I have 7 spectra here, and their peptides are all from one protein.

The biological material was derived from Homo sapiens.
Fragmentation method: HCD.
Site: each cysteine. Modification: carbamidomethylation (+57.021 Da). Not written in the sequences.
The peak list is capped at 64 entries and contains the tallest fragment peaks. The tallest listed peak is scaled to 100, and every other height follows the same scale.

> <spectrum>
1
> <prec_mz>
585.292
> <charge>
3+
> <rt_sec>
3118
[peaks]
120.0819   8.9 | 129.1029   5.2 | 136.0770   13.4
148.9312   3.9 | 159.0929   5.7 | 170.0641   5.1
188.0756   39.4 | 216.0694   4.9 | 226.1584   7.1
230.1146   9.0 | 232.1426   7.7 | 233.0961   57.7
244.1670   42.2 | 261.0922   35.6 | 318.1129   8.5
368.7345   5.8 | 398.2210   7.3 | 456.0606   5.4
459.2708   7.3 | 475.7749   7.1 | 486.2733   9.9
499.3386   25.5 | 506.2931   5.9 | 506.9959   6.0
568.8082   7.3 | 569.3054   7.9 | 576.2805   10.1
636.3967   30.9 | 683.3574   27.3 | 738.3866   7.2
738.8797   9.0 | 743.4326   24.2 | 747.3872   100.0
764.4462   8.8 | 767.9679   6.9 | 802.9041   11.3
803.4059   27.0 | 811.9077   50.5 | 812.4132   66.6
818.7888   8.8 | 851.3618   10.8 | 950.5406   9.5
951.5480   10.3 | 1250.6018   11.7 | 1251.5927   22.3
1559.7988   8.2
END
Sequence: MEGATQADWQHRVPK
Estimated confidence: very strong, 99%
Peaks accounted for:
* 129.1029 = y1-H2O
* 159.0929 = imm. W
* 226.1584 = y2-H2O
* 230.1146 = internal-TQ
* 233.0961 = a2
* 244.1670 = y2
* 261.0922 = b2
* 318.1129 = b3
* 475.7749 = y7++
* 499.3386 = y4
* 568.8082 = y9++
* 569.3054 = y9++ M+1
* 636.3967 = y5
* 683.3574 = y11++
* 738.3866 = y13-H2O++
* 738.8797 = y13-NH3++
* 747.3872 = y13++
* 764.4462 = y6
* 802.9041 = y14-H2O++
* 803.4059 = y14-NH3++
* 811.9077 = y14++
* 812.4132 = y14++ M+1
* 950.5406 = y7
* 951.5480 = y7 M+1

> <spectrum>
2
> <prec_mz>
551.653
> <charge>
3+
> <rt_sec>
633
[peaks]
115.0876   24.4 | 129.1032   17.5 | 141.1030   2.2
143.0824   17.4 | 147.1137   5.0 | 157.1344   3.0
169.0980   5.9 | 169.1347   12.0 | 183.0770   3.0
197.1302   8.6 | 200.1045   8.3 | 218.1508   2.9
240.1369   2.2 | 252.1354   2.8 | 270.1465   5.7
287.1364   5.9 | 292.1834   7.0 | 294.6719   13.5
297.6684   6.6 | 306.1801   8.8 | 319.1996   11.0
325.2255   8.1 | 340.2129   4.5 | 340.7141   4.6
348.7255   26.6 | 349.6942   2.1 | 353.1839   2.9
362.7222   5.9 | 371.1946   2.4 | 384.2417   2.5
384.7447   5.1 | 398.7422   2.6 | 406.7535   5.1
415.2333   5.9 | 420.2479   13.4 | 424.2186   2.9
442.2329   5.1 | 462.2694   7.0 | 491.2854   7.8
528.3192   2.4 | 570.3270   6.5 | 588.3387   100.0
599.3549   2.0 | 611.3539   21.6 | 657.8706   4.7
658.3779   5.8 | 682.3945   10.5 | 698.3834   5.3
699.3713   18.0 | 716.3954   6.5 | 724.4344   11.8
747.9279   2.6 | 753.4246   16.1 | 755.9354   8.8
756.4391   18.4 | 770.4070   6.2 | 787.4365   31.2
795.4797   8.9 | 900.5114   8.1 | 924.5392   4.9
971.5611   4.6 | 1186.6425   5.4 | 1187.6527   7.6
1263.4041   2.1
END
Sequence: AAPVKSQAIAQPATTAK
Estimated confidence: very strong, 99%
Peaks accounted for:
* 115.0876 = a2
* 129.1032 = y1-H2O
* 141.1030 = internal-AP-CO
* 143.0824 = b2
* 147.1137 = y1
* 169.0980 = internal-AP
* 169.1347 = internal-PV-CO
* 197.1302 = internal-PV
* 200.1045 = internal-QA
* 218.1508 = y2
* 240.1369 = b3
* 252.1354 = internal-PAT-H2O
* 270.1465 = internal-PAT
* 287.1364 = internal-SQA
* 294.6719 = y6++
* 319.1996 = y3
* 325.2255 = internal-PVK
* 349.6942 = y7-H2O++
* 371.1946 = internal-PATT
* 415.2333 = internal-KSQA
* 420.2479 = y4
* 442.2329 = internal-PATTA
* 491.2854 = y5
* 570.3270 = y6-H2O
* 588.3387 = y6
* 611.3539 = internal-PVKSQA
* 657.8706 = y13++
* 658.3779 = y13++ M+1
* 682.3945 = b7
* 698.3834 = y7-H2O
* 699.3713 = y7-NH3
* 716.3954 = y7
* 753.4246 = b8
* 755.9354 = y15++
* 770.4070 = y8-NH3
* 787.4365 = y8
* 900.5114 = y9
* 971.5611 = y10
* 1186.6425 = y12
* 1187.6527 = y12 M+1

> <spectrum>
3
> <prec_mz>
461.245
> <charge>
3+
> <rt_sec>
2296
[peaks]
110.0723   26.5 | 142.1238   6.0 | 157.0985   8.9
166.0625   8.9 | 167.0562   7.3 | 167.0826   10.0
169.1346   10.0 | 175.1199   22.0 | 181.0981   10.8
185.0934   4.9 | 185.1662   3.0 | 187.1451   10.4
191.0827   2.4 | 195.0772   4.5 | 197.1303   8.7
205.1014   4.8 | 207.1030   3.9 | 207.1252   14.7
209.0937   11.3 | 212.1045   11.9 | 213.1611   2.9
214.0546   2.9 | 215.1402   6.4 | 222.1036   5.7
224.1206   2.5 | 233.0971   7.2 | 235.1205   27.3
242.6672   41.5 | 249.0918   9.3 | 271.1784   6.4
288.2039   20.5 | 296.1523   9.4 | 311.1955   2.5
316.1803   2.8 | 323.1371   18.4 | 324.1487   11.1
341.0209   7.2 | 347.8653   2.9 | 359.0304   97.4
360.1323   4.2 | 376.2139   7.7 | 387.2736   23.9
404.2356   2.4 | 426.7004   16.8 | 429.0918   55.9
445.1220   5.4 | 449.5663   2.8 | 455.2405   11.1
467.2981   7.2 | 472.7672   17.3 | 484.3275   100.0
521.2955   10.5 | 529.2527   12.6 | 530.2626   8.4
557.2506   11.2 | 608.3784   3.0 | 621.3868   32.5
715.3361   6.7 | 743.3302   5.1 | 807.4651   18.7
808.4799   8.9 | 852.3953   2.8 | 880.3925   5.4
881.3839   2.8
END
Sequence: EPNPHWHPVLR
Estimated confidence: very strong, 99%
Peaks accounted for:
* 110.0723 = imm. H
* 169.1346 = internal-PV-CO
* 175.1199 = y1
* 185.1662 = internal-VL-CO
* 197.1303 = internal-PV
* 207.1252 = internal-PH-CO
* 209.0937 = b2-H2O
* 212.1045 = internal-PN
* 213.1611 = internal-VL
* 235.1205 = internal-PH
* 242.6672 = y4++
* 271.1784 = y2-NH3
* 288.2039 = y2
* 296.1523 = internal-HW-CO
* 311.1955 = y5++
* 323.1371 = b3-H2O
* 324.1487 = internal-HW
* 347.8653 = y8+++
* 387.2736 = y3
* 404.2356 = y6++
* 455.2405 = p-H2O+++
* 467.2981 = y4-NH3
* 472.7672 = y7++
* 484.3275 = y4
* 521.2955 = y8++
* 557.2506 = b5-H2O
* 621.3868 = y5
* 743.3302 = b6-H2O
* 807.4651 = y6
* 880.3925 = b7-H2O

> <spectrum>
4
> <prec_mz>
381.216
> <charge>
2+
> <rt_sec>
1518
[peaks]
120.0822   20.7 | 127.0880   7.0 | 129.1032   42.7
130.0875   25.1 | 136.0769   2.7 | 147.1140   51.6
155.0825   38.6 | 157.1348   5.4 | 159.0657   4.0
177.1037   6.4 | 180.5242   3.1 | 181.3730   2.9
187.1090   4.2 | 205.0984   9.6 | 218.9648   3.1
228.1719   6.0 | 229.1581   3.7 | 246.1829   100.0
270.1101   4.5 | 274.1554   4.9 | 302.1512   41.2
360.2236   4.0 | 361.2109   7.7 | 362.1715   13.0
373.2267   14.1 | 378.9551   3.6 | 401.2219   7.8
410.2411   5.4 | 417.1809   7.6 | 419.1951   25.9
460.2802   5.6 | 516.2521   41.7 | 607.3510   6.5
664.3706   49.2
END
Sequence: PGFVDVK
Estimated confidence: very strong, 99%
Peaks accounted for:
* 120.0822 = imm. F
* 127.0880 = a2
* 129.1032 = y1-H2O
* 130.0875 = y1-NH3
* 147.1140 = y1
* 155.0825 = b2
* 177.1037 = internal-GF-CO
* 205.0984 = internal-GF
* 228.1719 = y2-H2O
* 229.1581 = y2-NH3
* 246.1829 = y2
* 274.1554 = a3
* 302.1512 = b3
* 361.2109 = y3
* 362.1715 = internal-FVD
* 373.2267 = a4
* 401.2219 = b4
* 419.1951 = internal-GFVD
* 460.2802 = y4
* 516.2521 = b5
* 607.3510 = y5
* 664.3706 = y6

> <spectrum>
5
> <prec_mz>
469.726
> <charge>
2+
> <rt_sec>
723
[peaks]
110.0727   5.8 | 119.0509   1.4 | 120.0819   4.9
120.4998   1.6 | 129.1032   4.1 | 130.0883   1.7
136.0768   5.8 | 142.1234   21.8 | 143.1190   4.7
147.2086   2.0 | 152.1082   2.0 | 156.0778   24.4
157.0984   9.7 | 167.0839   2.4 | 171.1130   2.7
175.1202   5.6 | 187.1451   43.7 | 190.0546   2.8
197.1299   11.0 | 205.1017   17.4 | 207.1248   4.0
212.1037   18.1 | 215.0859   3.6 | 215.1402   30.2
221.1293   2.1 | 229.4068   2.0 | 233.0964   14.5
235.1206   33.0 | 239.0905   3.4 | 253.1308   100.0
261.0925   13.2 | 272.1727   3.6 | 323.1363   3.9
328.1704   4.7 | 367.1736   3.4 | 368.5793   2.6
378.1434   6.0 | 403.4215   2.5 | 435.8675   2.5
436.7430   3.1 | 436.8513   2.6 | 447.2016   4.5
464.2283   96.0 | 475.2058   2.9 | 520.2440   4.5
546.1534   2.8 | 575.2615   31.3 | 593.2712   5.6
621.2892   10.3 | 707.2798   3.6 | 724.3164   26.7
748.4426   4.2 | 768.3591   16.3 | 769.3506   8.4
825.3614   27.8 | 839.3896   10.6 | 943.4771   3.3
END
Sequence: ITMEPNPH
Estimated confidence: very strong, 99%
Peaks accounted for:
* 110.0727 = imm. H
* 156.0778 = y1
* 187.1451 = a2
* 197.1299 = b2-H2O
* 205.1017 = internal-TM-CO
* 212.1037 = internal-PN
* 215.0859 = internal-TM-H2O
* 215.1402 = b2
* 233.0964 = internal-TM
* 235.1206 = y2-H2O
* 253.1308 = y2
* 261.0925 = internal-ME
* 328.1704 = b3-H2O
* 367.1736 = y3
* 447.2016 = y4-NH3
* 464.2283 = y4
* 575.2615 = y5-H2O
* 593.2712 = y5
* 707.2798 = y6-NH3
* 724.3164 = y6
* 825.3614 = y7

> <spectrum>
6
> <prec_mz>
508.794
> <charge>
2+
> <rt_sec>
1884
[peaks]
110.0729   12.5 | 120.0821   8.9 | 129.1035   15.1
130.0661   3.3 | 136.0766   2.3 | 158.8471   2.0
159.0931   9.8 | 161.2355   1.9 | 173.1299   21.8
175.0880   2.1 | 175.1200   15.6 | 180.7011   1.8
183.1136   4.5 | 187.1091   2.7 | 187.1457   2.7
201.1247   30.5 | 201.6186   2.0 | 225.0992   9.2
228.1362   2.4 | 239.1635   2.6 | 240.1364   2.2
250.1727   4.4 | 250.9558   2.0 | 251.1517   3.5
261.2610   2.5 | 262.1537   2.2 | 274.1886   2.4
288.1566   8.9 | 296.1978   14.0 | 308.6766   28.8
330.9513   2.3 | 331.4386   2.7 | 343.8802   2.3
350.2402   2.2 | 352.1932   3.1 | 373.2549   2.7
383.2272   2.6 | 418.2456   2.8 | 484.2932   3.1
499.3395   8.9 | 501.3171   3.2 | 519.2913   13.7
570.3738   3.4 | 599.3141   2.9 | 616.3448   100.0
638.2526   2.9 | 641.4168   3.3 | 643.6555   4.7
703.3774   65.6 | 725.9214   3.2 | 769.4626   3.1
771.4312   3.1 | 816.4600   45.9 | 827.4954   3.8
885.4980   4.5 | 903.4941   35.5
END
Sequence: ISLSPTGVSR
Estimated confidence: very strong, 99%
Peaks accounted for:
* 173.1299 = a2
* 175.1200 = y1
* 183.1136 = b2-H2O
* 187.1091 = internal-VS
* 201.1247 = b2
* 262.1537 = y2
* 288.1566 = internal-SLS
* 296.1978 = b3-H2O
* 308.6766 = y6++
* 352.1932 = y7++
* 383.2272 = b4-H2O
* 418.2456 = y4
* 519.2913 = y5
* 599.3141 = y6-NH3
* 616.3448 = y6
* 703.3774 = y7
* 816.4600 = y8
* 903.4941 = y9

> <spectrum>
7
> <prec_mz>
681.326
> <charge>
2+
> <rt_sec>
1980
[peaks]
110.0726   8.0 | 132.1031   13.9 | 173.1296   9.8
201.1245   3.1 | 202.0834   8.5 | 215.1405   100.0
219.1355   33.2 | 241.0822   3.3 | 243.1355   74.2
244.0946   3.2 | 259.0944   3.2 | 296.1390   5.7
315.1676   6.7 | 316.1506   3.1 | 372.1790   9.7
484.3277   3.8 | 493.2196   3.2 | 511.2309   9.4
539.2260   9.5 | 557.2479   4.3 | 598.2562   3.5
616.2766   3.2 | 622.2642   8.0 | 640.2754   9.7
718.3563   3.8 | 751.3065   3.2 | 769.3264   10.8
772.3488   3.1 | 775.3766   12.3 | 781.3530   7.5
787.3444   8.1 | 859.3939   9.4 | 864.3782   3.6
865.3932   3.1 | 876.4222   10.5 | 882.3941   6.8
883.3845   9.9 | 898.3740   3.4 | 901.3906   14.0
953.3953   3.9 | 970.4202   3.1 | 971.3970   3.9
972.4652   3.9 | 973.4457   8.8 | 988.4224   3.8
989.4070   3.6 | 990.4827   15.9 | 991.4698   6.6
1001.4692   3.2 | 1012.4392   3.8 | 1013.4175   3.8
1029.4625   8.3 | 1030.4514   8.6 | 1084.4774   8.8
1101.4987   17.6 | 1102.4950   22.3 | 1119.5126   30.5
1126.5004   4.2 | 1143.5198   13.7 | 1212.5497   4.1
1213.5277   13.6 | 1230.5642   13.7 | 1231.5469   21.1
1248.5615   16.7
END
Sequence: IEENTGHTFNSL
Estimated confidence: very strong, 99%
Peaks accounted for:
* 110.0726 = imm. H
* 132.1031 = y1
* 201.1245 = y2-H2O
* 202.0834 = internal-NS
* 215.1405 = a2
* 219.1355 = y2
* 241.0822 = internal-EE-H2O
* 243.1355 = b2
* 244.0946 = internal-EN
* 259.0944 = internal-EE
* 296.1390 = internal-TGH
* 315.1676 = y3-H2O
* 316.1506 = y3-NH3
* 372.1790 = b3
* 616.2766 = y11-NH3++
* 718.3563 = y6
* 775.3766 = y7
* 781.3530 = b7
* 859.3939 = y8-NH3
* 864.3782 = b8-H2O
* 876.4222 = y8
* 882.3941 = b8
* 972.4652 = y9-H2O
* 973.4457 = y9-NH3
* 990.4827 = y9
* 1001.4692 = a9
* 1012.4392 = b9-NH3
* 1029.4625 = b9
* 1101.4987 = y10-H2O
* 1102.4950 = y10-NH3
* 1119.5126 = y10
* 1126.5004 = b10-NH3
* 1143.5198 = b10
* 1212.5497 = b11-H2O
* 1213.5277 = b11-NH3
* 1230.5642 = b11
* 1231.5469 = y11-NH3
* 1248.5615 = y11

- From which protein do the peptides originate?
  Alpha-ketoglutarate-dependent dioxygenase alkB homolog 3 (ALKBH3, Q96Q83).

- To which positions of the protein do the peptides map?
  AAPVKSQAIAQPATTAK (15-31), ISLSPTGVSR (80-89), PGFVDVK (94-100), ITMEPNPH (146-153), EPNPHWHPVLR (149-159), IEENTGHTFNSL (165-176), MEGATQADWQHRVPK (247-261).

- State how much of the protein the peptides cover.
  A total of 75 of 286 residues (26%).